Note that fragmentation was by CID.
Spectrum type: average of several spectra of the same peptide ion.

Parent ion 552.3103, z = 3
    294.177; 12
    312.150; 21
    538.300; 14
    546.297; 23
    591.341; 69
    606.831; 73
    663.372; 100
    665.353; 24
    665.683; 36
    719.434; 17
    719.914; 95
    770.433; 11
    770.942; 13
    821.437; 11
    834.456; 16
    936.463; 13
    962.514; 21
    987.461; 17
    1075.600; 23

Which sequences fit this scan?
* DTILHIQDKPSLFK (confidence 0.99)

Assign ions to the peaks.
| m/z | ion |
|---|---|
| 294.177 | y_2 |
| 591.341 | y_5 |
| 719.434 | y_6 |
| 834.456 | y_7 |
| 962.514 | y_8 |
| 1075.600 | y_9 |
| 538.300 | y_9^2 |
| 606.831 | y_10^2 |
| 663.372 | y_11^2 |
| 719.914 | y_12^2 |
| 770.433 | y_13^2 |
| 821.437 | b_7 |
| 936.463 | b_8 |
| 312.150 | b_3-H2O |
| 546.297 | prec-H2O^3 |
| 770.942 | y_13^2 M+1 |

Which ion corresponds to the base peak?
The peak at m/z 663.372 is y_11^2: the last 11 residues (LHIQDKPSLFK), charge 2+.

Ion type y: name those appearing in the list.
y2, y5, y6, y7, y8, y9, y10, y11, y12 and y13.